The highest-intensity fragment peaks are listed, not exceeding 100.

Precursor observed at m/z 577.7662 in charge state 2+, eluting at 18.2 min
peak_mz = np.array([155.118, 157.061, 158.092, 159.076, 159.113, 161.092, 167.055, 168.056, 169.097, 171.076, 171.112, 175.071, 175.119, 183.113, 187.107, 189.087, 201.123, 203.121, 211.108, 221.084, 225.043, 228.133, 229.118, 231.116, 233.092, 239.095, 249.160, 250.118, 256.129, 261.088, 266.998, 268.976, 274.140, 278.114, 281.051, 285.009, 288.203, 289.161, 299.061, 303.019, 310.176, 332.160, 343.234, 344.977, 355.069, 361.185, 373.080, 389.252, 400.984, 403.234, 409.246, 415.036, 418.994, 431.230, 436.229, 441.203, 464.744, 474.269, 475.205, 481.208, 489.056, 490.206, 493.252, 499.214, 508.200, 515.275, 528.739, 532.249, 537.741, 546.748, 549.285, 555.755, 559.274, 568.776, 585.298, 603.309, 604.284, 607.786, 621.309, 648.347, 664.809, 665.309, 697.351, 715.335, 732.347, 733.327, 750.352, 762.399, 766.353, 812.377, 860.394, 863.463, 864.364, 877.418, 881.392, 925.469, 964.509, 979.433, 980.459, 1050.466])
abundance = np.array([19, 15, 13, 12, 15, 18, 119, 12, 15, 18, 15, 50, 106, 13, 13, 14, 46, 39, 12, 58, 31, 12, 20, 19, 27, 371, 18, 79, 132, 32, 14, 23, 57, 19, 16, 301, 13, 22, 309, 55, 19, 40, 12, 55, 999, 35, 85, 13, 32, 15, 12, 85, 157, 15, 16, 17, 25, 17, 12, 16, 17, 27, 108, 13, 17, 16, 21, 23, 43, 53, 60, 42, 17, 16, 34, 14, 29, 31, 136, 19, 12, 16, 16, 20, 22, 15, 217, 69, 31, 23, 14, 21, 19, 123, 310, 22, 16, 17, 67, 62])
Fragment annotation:
175.119 y1
289.161 y2
436.229 y3
493.252 y4
621.309 y5
750.352 y6
881.392 y7
441.203 y7++
980.459 y8
175.071 b2
274.140 b3
158.092 y1-NH3
604.284 y5-NH3
732.347 y6-H2O
733.327 y6-NH3
864.364 y7-NH3
1050.466 y9-NH3
157.061 b2-H2O
256.129 b3-H2O
Sequence: SSVMEQGFNR
Assignment confidence: 99%
Competing matches: none found
Chemical formula: C47H75N15O17S
Theoretical neutral mass: 1153.5186 Da
Error: -0.7 ppm
Backbone bonds with an ion: 8 of 9
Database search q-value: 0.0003
Order not shown by the fragments: none

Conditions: Organism(s): Nicotiana benthamiana. Experimental condition: material: leaf; treatment: biotin labelling; time: 2 h; extract: streptavidin enrichment of biotinylated proteins. Digestion of the proteins employed trypsin. The instrument was Q Exactive, and the fragmentation method was HCD.